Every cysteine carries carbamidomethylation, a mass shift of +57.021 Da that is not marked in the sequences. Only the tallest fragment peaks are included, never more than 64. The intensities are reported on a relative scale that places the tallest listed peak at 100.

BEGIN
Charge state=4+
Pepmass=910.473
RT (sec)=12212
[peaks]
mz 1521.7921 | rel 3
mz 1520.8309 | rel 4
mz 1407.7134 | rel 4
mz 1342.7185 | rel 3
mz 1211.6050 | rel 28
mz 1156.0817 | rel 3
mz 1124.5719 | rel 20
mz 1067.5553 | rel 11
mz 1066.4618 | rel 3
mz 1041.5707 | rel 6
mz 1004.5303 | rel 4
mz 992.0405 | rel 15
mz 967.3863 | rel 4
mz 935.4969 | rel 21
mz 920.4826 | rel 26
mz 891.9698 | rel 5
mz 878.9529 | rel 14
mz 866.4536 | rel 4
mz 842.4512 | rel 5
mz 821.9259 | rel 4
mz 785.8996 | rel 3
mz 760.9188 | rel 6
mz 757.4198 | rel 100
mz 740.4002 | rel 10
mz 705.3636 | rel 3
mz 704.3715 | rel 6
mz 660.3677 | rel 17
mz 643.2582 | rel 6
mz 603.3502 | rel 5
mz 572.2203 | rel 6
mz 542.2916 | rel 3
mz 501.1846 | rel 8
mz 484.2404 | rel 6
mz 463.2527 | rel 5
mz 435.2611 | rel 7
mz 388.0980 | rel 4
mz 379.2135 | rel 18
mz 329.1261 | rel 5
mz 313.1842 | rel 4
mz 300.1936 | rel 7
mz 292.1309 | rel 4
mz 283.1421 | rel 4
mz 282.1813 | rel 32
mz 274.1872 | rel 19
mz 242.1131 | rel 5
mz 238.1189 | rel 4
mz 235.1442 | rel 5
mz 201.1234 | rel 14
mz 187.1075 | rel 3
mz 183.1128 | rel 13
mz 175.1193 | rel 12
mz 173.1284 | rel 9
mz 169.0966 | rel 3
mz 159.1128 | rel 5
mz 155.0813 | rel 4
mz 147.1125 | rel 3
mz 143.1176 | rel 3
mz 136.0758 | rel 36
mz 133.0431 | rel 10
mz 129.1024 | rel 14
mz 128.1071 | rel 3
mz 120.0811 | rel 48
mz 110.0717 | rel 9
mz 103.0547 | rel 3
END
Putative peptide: VTVYPSKTQPLQHYNLLVCSVSGFYPGSIEVR (confidence 0.99)
Mods: only the fixed ones; Formula: C166H256N42O48S; Calculated mass: 3637.8603 Da; Explained intensity: 81%; Bond coverage: 18 of 31; Order taken from the database: V1-T2, P5-H13, C19-V21, S28-E30
Peaks accounted for: y7 = 757.4198, immonium F = 120.0811, immonium Y = 136.0758, b3-H2O = 282.1813, y11 = 1211.6050, y8 = 920.4826, b16++ = 935.4969, y10 = 1124.5719, y2 = 274.1872, y7++ = 379.2135, y6 = 660.3677, b17++ = 992.0405, b15++ = 878.9529, b2 = 201.1234, b2-H2O = 183.1128, y1 = 175.1193, y9 = 1067.5553, immonium C(cam) = 133.0431, b13++ = 740.4002, a2 = 173.1284, immonium H = 110.0717, b3 = 300.1936, a4 = 435.2611, b18++ = 1041.5707, int(PGSIE) = 484.2404, y5 = 603.3502, b4 = 463.2527, int(PGS) = 242.1131, int(SV-CO) = 159.1128, int(SGF) = 292.1309, int(PSK) = 313.1842, int(PG) = 155.0813, b14++ = 821.9259, int(SV) = 187.1075, int(SV-H2O) = 169.0966, b5-H2O = 542.2916

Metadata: Organism: Homo sapiens. Fragmentation used: HCD.